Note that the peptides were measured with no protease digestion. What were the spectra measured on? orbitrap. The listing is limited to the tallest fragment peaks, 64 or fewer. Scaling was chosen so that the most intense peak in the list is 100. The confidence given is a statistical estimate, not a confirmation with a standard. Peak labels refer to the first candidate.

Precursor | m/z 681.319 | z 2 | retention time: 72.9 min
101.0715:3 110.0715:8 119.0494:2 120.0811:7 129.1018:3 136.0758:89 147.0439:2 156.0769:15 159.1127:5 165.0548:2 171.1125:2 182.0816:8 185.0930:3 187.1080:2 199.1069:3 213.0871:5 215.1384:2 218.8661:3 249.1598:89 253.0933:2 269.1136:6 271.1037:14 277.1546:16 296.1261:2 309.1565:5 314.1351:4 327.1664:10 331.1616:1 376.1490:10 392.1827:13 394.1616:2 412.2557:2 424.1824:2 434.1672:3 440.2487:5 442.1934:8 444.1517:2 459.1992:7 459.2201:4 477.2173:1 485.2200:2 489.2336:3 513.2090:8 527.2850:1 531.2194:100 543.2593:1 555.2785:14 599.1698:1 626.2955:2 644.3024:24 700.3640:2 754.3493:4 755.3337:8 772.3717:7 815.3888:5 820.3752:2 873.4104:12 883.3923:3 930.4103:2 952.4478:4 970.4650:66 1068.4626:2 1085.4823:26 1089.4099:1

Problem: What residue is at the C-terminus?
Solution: Residue: histidine (H).

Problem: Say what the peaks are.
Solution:
y4 531.2194
a2 249.1598
imm(Y) 136.0758
y8 970.4650
y9 1085.4823
y5 644.3024
b2 277.1546
y1 156.0769
y2 271.1037
b3 392.1827
y7 873.4104
int(PTQ) 327.1664
int(PYD) 376.1490
y6-NH3 755.3337
y4-H2O 513.2090
int(DPTQ) 442.1934
imm(H) 110.0715
y6 772.3717
int(PTQ-H2O) 309.1565
int(DP) 213.0871
int(PTQL) 440.2487
int(DPT) 314.1351
y8-H2O 952.4478
y6-H2O 754.3493
y3 434.1672
int(DP-CO) 185.0930
b4 489.2336
imm(Q) 101.0715
int(PT) 199.1069
int(PT-CO) 171.1125
y5-H2O 626.2955
y2-H2O 253.0933
int(PTQLPY) 700.3640
y9-NH3 1068.4626
int(DPT-H2O) 296.1261
y8-NH3++ 477.2173

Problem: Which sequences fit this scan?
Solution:
1) YIDPTQLPYDH [high, 90%]

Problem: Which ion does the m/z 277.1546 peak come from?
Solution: m/z 277.1546 is identified as b2, representing the first 2 residues (YI), charge 1+.

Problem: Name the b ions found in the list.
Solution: b2, b3 and b4.

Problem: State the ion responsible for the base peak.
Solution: m/z 531.2194 = y4; the last 4 residues (PYDH), charge 1+.

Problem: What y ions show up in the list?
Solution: y1, y2, y3, y4, y5, y6, y7, y8 and y9.